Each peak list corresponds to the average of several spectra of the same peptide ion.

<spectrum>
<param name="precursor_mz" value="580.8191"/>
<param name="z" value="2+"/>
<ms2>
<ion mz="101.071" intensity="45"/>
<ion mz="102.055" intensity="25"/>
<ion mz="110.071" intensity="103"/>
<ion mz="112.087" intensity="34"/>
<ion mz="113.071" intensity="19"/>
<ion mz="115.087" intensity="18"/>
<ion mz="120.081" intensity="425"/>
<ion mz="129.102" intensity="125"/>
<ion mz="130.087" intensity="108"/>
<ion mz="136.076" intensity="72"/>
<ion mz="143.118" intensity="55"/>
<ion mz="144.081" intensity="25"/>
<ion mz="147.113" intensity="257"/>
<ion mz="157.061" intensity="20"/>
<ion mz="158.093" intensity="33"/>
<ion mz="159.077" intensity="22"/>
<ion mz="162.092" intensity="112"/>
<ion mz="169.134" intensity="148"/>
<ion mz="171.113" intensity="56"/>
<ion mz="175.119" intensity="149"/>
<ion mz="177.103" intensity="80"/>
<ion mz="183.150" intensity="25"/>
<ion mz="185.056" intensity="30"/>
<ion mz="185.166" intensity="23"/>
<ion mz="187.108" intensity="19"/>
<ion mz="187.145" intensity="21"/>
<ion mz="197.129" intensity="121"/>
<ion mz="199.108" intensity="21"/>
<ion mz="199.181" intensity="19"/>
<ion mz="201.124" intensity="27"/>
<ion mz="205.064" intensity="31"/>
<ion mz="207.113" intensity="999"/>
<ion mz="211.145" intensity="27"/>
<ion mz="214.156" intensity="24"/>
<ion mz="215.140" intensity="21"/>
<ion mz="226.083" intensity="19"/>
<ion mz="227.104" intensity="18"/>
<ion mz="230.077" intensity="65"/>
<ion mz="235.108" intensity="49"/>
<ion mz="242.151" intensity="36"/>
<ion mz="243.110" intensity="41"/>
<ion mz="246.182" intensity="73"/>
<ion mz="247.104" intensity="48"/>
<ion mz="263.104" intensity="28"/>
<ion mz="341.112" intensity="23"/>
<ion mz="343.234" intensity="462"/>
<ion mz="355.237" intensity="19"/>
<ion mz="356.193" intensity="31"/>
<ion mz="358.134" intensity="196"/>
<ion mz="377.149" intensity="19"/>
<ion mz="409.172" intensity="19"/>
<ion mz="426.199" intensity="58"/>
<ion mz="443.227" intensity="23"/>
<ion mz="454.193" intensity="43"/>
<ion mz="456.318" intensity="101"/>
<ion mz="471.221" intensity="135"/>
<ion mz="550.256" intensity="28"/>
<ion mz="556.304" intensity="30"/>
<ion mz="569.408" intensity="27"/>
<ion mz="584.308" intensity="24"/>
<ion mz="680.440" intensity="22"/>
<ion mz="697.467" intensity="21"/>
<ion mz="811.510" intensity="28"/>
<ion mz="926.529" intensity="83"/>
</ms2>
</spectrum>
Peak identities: 147.113 (y1+ +K); 246.182 (y2+ +V); 343.234 (y3+ +P); 456.318 (y4+ +L); 569.408 (y5+ +L); 697.467 (y6+ +Q); 811.510 (y7+ +N); 926.529 (y8+ +N(+0.98)); 235.108 (b2+ +SF); 129.102 (y1-H2O+); 130.087 (y1-NH3+); 680.440 (y6-NH3+); 207.113 (a2+); 169.134 (int(PV-CO)); 183.150 (int(LP-CO)); 197.129 (int(PV)); 211.145 (int(LP)); 214.156 (int(QL-CO)); 230.077 (int(N(+0.98)N)); 242.151 (int(QL)); 243.110 (int(NQ)); 263.104 (int(FN(+0.98))); 355.237 (int(QLL)); 356.193 (int(NQL)); 358.134 (int(N(+0.98)NQ)); 377.149 (int(FN(+0.98)N)); 471.221 (int(N(+0.98)NQL)); 101.071 (Q immonium); 120.081 (F immonium)
Possible identities:
* SFN(+0.98)NQLLPVK (confidence 0.90)
* SFNN(+0.98)QLLPVK (confidence 0.05)
The site of the modification is ambiguous.
Mods: deamidation on N3
Elemental formula: C53H85N13O16
Monoisotopic mass: 1159.6237 Da
Source protein: 3-isopropylmalate dehydratase small subunit (leuD, P30126)
Residues whose order the peaks leave open: S1-F2

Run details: The specimen is from Escherichia coli. These are HCD spectra.